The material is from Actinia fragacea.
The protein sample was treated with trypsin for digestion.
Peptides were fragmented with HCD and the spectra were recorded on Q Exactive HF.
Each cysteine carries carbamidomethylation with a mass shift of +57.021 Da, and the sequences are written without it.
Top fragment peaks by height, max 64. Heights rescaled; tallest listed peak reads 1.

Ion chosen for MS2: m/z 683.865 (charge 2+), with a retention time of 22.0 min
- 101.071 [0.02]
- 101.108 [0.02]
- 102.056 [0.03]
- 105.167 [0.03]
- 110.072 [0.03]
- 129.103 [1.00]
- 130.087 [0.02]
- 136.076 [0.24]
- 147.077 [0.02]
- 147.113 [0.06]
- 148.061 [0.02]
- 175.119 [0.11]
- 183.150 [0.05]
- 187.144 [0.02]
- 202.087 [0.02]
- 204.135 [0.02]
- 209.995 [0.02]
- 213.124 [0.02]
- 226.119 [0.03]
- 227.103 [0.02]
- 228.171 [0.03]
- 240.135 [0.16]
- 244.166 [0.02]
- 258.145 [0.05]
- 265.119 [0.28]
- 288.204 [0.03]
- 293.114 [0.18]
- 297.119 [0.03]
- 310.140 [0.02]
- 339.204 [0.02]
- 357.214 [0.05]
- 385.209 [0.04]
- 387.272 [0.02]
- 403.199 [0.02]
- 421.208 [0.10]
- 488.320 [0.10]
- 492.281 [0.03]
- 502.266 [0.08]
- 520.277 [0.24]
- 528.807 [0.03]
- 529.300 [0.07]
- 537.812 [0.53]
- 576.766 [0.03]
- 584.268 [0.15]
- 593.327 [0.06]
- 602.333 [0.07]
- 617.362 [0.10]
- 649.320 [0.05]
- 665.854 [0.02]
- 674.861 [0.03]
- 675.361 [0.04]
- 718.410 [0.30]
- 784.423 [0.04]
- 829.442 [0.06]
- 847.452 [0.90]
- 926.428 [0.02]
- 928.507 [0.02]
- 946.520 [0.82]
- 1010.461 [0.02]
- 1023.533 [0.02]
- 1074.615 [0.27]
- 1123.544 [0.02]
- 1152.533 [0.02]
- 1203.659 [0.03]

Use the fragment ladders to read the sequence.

The precursor ion (m/z 683.865, charge 2+) has a neutral mass of 1365.715 Da.

The y series goes from the C-terminus, and its starting value is water plus a proton (19.018):
y1 175.119: +156.101 = R
y2 288.204: +113.085 = L/I
y3 387.272: +99.068 = V
y4 488.320: +101.048 = T
y5 617.362: +129.042 = E
y6 718.410: +101.048 = T
y7 847.452: +129.042 = E
y8 946.520: +99.068 = V
y9 1074.615: +128.095 = K
y10 1203.659: +129.044 = E
Spacing between the final y ion and MH+: 163.06 = Y

The b ions, taken from the N-terminus, build up from a proton (1.007):
b2 293.114: +292.107 = a gap consistent with E + Y
b3 421.208: +128.094 = K
b4 520.277: +99.069 = V
b5 649.320: +129.043 = E

Assigned peptide YEKVETETVIR, theoretical mass 1365.714 Da. Note that the steps do not separate L from I.

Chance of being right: 99%
Matched peaks: 847.45 y7, 946.52 y8, 537.81 y9^2+, 718.41 y6, 265.12 a2, 1074.62 y9, 520.28 b4, 136.08 immonium Y, 293.11 b2, 240.14 EK-H2O internal, 175.12 y1, 488.32 y4, 421.21 b3, 617.36 y5, 502.27 b4-H2O, 602.33 y10^2+, 529.30 y9-NH3^2+, 829.44 y7-H2O, 593.33 y10-H2O^2+, 357.21 EKV internal, 649.32 b5, 258.15 EK internal, 675.36 precursor-H2O^2+ isotope, 674.86 precursor-H2O^2+, 228.17 KV internal, 528.81 y9-H2O^2+, 288.20 y2, 492.28 a4, 102.06 immonium E, 1203.66 y10, 403.20 b3-H2O, 387.27 y3, 339.20 EKV-H2O internal, 101.11 immonium K, 928.51 y8-H2O